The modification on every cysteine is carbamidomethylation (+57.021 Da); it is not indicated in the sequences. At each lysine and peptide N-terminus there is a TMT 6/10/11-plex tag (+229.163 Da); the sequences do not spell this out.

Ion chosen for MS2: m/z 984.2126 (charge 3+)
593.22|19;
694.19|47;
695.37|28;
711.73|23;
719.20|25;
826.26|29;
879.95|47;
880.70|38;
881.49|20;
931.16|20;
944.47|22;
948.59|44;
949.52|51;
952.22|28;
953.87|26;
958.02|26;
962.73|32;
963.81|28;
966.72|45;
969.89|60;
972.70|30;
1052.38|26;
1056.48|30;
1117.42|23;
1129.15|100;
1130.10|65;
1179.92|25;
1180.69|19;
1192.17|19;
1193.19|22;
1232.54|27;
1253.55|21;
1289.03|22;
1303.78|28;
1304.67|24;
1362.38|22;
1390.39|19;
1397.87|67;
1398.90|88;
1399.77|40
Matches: {"DTFTPSGQEPILTEKETELK": 0.90}
PTMs: only the fixed ones
Formula: C123[13C]12H219N26[15N]3O43
Calculated mass: 2949.6155 Da
Matched intensity: 26%
Cleavages seen: 7 of 19
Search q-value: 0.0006
From protein: Microtubule-associated protein 2 (MAP2, P11137)
Protein's organism: Homo sapiens
Neutral mass: 2949.616 Da
Order not shown by the fragments: P5-Q8, P10-K15, E16-K20
Peak annotations: y16^2 (1129.15), y11^2 (879.95), b4 (694.19), y19^2 (1303.78), b4 13C (695.37), b15^2 (1052.38), y17^2 (1179.92), y12^2 (944.47), y18^2 (1253.55), b3 (593.22)

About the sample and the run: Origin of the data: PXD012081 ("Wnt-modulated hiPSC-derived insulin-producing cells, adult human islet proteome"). Sample origin: Homo sapiens. The sample: run type: fraction series; material: hiPSC-derived pancreatic endocrine cells and adult pancreatic islets (mixed in TMT pool); extract: basic pH reversed-phase peptide fraction. Proteolytic enzyme: trypsin. Tandem mass spectra were obtained on Orbitrap Fusion by means of CID fragmentation. MS2 resolution: low (0.5 m/z tolerance).